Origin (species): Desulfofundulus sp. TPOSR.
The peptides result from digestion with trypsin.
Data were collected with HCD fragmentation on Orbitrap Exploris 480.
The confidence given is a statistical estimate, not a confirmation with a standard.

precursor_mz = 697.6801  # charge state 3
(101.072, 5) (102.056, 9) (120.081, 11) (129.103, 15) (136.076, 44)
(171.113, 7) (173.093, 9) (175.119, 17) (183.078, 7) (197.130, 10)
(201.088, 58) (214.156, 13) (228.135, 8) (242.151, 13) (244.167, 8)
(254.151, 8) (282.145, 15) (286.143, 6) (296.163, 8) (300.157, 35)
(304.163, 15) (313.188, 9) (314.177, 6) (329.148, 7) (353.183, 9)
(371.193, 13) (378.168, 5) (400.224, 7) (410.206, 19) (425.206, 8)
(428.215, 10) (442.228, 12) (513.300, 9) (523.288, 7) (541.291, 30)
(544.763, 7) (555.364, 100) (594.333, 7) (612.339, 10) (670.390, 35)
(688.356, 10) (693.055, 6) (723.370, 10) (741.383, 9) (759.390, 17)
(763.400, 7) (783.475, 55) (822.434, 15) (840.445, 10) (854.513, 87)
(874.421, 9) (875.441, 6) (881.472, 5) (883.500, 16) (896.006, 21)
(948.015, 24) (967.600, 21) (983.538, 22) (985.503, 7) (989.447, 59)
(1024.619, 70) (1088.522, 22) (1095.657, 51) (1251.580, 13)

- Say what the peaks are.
  y1 +R 175.12
y5 541.29
y6 +F 688.36
y7 +A 759.39
y8 +D 874.42
y9 +N[Deamidated] 989.45
y10 +V 1088.52
y10^2 544.76
y11 +Y 1251.58
b2 +QL 242.15
b3 +A 313.19
b4 +E 442.23
b7 +LAD 741.38
b8 +V 840.45
y7-18^2 371.19
b3-17 296.16
b4-17 425.21
b7-18 723.37
b8-18 822.43
b9-18 985.50
a1 101.07
a2 214.16
internal-ADV 286.14
internal-LAD 300.16
internal-DVY 378.17
Imm-E 102.06
Imm-F 120.08
Imm-Y 136.08

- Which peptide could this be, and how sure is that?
  QLAELADVYVN[Deamidated]DAFGTAHR, 0.99

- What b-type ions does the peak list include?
  b2, b3, b4, b7 and b8.

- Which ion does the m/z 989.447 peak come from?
  The peak at m/z 989.447 is y9: the last 9 residues (NDAFGTAHR), charge 1+.